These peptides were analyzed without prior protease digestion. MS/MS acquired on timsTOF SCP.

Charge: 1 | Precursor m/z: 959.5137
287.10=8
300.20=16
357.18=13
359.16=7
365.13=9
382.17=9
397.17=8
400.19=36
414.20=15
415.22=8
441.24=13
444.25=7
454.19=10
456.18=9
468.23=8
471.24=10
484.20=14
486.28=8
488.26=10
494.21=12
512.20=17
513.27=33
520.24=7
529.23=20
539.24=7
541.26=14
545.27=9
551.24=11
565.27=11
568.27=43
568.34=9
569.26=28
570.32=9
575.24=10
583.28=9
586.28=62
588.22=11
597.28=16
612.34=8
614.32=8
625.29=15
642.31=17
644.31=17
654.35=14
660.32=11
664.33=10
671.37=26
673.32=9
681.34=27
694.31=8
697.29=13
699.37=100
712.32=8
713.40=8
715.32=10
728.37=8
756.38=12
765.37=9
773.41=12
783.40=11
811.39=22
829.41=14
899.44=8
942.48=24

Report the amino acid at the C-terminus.
Leucine or isoleucine (L/I).

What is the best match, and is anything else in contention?
1) SVIDGNLEL, probability 99%

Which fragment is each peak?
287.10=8 int DGN
300.20=16 b3
357.18=13 int NLE
359.16=7 none
365.13=9 none
382.17=9 none
397.17=8 none
400.19=36 int IDGN
414.20=15 int GNLE
415.22=8 b4
441.24=13 none
444.25=7 none
454.19=10 none
456.18=9 none
468.23=8 none
471.24=10 y4-NH3
484.20=14 none
486.28=8 none
488.26=10 none
494.21=12 none
512.20=17 none
513.27=33 none
520.24=7 none
529.23=20 none
539.24=7 none
541.26=14 none
545.27=9 none
551.24=11 none
565.27=11 none
568.27=43 b6-H2O
568.34=9 none
569.26=28 b6-NH3
570.32=9 none
575.24=10 none
583.28=9 none
586.28=62 b6
588.22=11 none
597.28=16 none
612.34=8 none
614.32=8 none
625.29=15 none
642.31=17 y6-H2O
644.31=17 none
654.35=14 none
660.32=11 y6
664.33=10 none
671.37=26 a7
673.32=9 none
681.34=27 b7-H2O
694.31=8 none
697.29=13 none
699.37=100 b7
712.32=8 none
713.40=8 none
715.32=10 none
728.37=8 none
756.38=12 y7-NH3
765.37=9 none
773.41=12 y7
783.40=11 none
811.39=22 b8-NH3
829.41=14 none
899.44=8 none
942.48=24 prec-NH3